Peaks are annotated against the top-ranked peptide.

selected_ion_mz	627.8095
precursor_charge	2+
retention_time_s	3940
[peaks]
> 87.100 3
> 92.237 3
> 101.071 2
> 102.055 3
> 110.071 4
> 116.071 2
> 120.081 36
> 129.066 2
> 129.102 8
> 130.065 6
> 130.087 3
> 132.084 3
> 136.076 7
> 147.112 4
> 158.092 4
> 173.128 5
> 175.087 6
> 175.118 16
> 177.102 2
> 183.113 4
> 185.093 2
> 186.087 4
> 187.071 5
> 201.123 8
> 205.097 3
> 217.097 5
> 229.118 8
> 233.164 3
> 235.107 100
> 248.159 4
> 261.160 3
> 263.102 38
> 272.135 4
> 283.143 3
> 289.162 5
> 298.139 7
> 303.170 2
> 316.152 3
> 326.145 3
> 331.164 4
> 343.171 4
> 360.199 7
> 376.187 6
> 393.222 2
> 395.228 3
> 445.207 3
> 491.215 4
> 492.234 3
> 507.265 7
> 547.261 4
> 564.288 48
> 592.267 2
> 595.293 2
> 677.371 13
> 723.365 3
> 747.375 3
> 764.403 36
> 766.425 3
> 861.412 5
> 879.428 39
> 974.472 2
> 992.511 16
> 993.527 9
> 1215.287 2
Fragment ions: 175.118 = y1, 289.162 = y2, 360.199 = y3, 507.265 = y4, 564.288 = y5, 677.371 = y6, 764.403 = y7, 879.428 = y8, 992.511 = y9, 263.102 = b2, 376.187 = b3, 491.215 = b4, 158.092 = y1-NH3, 272.135 = y2-NH3, 343.171 = y3-NH3, 547.261 = y5-NH3, 747.375 = y7-NH3, 861.412 = y8-H2O, 235.107 = a2, 173.128 = int(SL-CO), 177.102 = int(GF-CO), 183.113 = int(SL-H2O), 186.087 = int(AN), 201.123 = int(SL), 205.097 = int(GF), 229.118 = int(LD), 233.164 = int(FL-CO), 261.160 = int(FL), 298.139 = int(LDS-H2O), 316.152 = int(LDS), 120.081 = imm. F
Assignment: DFLDSLGFANR
Match confidence: 99%
Could also be: n/a
Modifications: none; Elemental formula: C56H83N15O18; Precursor error: +0.3 ppm; Share of listed intensity explained: 79%; Bonds covered: 9 of 10; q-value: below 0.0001; Protein: Thymidylate synthase (TYMS, A0A8C0Q5W9); Location: 117-127; Taxon: Canis lupus; Observed mass: 1253.604 Da; Residues the ladder does not order: D1-F2

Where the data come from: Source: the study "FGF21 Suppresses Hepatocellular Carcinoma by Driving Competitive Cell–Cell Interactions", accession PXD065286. Source species: Canis lupus familiaris. For digestion, trypsin was used. Note that the instrument was Q Exactive.